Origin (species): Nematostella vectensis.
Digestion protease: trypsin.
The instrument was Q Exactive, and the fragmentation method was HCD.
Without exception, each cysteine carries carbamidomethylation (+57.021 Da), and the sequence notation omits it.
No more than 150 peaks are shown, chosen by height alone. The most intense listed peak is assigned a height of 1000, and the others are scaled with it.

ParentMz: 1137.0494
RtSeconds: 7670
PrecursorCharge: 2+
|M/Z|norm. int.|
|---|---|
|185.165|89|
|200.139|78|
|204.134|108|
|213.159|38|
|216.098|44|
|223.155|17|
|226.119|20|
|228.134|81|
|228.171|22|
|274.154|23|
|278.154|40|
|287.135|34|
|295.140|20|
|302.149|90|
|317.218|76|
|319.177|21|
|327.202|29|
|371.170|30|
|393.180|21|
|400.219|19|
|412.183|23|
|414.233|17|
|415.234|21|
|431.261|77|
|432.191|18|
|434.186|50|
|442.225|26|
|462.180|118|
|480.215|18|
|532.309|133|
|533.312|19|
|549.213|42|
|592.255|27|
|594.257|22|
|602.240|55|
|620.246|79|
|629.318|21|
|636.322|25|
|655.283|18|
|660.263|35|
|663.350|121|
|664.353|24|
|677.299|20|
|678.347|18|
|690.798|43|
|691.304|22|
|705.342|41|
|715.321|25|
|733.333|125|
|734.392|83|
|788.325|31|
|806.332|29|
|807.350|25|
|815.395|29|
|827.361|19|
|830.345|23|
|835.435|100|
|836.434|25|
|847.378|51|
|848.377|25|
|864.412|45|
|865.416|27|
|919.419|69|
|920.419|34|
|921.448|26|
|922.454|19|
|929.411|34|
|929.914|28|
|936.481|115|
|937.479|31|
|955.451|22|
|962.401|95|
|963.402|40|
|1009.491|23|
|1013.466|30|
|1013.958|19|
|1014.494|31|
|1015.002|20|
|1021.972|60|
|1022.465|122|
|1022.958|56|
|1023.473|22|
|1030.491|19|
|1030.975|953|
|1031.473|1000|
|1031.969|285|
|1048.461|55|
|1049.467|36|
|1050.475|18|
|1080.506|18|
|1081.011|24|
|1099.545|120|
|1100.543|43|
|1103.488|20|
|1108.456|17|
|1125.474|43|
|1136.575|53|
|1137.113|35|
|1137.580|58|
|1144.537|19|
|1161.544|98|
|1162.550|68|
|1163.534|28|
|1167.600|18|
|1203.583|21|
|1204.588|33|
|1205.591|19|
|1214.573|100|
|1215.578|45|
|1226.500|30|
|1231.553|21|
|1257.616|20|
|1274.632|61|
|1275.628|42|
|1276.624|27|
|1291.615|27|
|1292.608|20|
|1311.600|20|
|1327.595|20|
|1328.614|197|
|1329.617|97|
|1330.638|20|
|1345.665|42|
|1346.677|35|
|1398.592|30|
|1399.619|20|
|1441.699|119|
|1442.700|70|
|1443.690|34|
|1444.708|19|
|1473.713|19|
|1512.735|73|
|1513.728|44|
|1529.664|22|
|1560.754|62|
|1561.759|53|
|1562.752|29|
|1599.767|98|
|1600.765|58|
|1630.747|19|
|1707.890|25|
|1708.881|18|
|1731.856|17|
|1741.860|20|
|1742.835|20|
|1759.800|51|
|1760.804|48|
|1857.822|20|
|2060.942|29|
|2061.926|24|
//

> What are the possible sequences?
LVPGFCSALNDYTTAMTNLGK, 99%

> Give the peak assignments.
204.134 y2
317.218 y3
431.261 y4
532.309 y5
663.350 y6
734.392 y7
835.435 y8
936.481 y9
1099.545 y10
1214.573 y11
1328.614 y12
1441.699 y13
1512.735 y14
1599.767 y15
1759.800 y16
2060.942 y19
1030.975 y19^2
1080.506 y20^2
213.159 b2
414.233 y4-17
1311.600 y12-17
1021.972 y19-18^2
1022.465 y19-17^2
185.165 a2
200.139 int(LN-28)
216.098 int(TN)
228.134 int(LN)
302.149 int(PGF)
432.191 int(CSAL)
462.180 int(PGFC)
549.213 int(PGFCS)
620.246 int(PGFCSA)
533.312 y5 13C
664.353 y6 13C
836.434 y8 13C
937.479 y9 13C
1022.958 y19-17^2 13C
1031.473 y19^2 13C
1031.969 y19^2 13C2
1081.011 y20^2 13C
1100.543 y10 13C
1215.578 y11 13C
1329.617 y12 13C
1442.700 y13 13C
1513.728 y14 13C
1600.765 y15 13C
1760.804 y16 13C

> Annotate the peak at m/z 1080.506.
m/z 1080.506 is identified as y20^2, representing the last 20 residues (VPGFCSALNDYTTAMTNLGK), charge 2+.

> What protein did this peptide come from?
Fe2OG dioxygenase domain-containing protein (NEMVEDRAFT_v1g238327, A7RHL8), residues 126 to 146.

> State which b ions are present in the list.
b2.